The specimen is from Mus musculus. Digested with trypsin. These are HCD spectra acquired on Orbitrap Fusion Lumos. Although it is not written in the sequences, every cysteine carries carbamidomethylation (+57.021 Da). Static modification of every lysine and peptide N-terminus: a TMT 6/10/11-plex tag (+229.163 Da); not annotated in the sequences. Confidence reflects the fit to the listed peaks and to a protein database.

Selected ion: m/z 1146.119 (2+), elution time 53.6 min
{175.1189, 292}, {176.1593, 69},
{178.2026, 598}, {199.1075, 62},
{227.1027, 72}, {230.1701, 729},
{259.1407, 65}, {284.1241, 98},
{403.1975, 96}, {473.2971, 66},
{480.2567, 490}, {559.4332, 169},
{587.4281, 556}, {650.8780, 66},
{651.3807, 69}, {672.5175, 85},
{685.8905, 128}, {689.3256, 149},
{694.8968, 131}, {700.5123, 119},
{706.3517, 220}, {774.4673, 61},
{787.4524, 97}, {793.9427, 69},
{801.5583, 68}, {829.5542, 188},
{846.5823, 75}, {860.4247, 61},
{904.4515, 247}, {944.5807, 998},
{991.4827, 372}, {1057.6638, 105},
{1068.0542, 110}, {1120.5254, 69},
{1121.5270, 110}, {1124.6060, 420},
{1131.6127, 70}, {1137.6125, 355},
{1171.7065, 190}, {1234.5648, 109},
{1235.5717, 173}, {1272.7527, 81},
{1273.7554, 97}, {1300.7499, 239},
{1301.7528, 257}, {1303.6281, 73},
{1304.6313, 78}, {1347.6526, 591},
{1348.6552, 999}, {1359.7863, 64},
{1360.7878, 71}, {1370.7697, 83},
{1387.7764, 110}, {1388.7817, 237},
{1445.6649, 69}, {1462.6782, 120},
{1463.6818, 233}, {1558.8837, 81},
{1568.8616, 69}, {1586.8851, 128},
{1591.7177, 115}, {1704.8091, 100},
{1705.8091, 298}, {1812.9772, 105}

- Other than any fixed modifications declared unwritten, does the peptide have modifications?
  No, nothing to report.

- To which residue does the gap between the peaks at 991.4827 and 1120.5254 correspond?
  The spacing comes out at 129.0427. That corresponds to glutamate (E), residue mass 129.0426.

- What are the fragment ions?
  175.1189: y1 +R; 480.2567: y4 +GFT; 706.3517: y6 +PE; 904.4515: y8 +PT; 991.4827: y9 +S; 1120.5254: y10 +E; 1234.5648: y11 +N; 1347.6526: y12 +I; 1462.6782: y13 +D; 1591.7177: y14 +E; 1704.8091: y15 +L; 587.4281: b1 +K; 700.5123: b2 +L; 829.5542: b3 +E; 944.5807: b4 +D; 1057.6638: b5 +I; 1171.7065: b6 +N; 1300.7499: b7 +E; 1387.7764: b8 +S; 259.1407: y2-NH3; 689.3256: y6-NH3; 1445.6649: y13-NH3; 1568.8616: b10-NH3; 559.4332: a1; 672.5175: a2; 801.5583: a3; 1272.7527: a7; 1359.7863: a8; 1137.6125: precursor-NH3++; 199.1075: int(PT); 227.1027: int(PE); 284.1241: int(PEG); 230.1701: tag ion; 1273.7554: a7 iso1; 1301.7528: b7 iso1; 1360.7878: a8 iso1

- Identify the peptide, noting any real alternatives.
  1) KLEDINESPTPEGFTR (prob. 0.99)

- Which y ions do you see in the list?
  y1, y4, y6, y8, y9, y10, y11, y12, y13, y14 and y15.

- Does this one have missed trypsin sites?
  Uncut after K1; total 1.

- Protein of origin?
  Cytochrome P450 2A12 (Cyp2a12, P56593), residues 465 to 480.